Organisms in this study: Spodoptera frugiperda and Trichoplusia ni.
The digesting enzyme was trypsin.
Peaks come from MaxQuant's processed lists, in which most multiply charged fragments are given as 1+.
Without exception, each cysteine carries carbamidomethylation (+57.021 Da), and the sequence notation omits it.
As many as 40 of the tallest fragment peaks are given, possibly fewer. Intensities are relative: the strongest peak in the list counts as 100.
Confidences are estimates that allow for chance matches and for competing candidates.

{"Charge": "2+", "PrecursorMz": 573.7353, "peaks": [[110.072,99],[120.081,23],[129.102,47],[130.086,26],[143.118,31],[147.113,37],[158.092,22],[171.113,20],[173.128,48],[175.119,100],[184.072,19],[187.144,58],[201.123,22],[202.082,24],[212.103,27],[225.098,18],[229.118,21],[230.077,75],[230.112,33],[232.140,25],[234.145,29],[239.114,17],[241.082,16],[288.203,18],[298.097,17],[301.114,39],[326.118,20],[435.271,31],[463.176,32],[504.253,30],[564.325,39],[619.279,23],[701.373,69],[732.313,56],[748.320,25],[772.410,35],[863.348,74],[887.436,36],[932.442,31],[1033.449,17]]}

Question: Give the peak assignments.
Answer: y2 326.118; y3 463.176; y6 732.313; b2 230.077; b3 301.114; a2 202.082; imm(H) 110.072; imm(F) 120.081

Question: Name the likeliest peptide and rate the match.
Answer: NDANPATHCF (prob. 99%)

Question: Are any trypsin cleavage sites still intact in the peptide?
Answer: No missed sites.

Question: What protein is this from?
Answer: Aconitate hydratase, mitochondrial (LOC118264042, A0A9R0CX38, Spodoptera frugiperda), residues 486 to 495; the same sequence is also encoded elsewhere (other genes: 2).

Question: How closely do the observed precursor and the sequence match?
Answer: The calculated m/z equals 573.7353; accordingly, the error equals 0.0 ppm.

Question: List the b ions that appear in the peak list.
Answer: b2 and b3.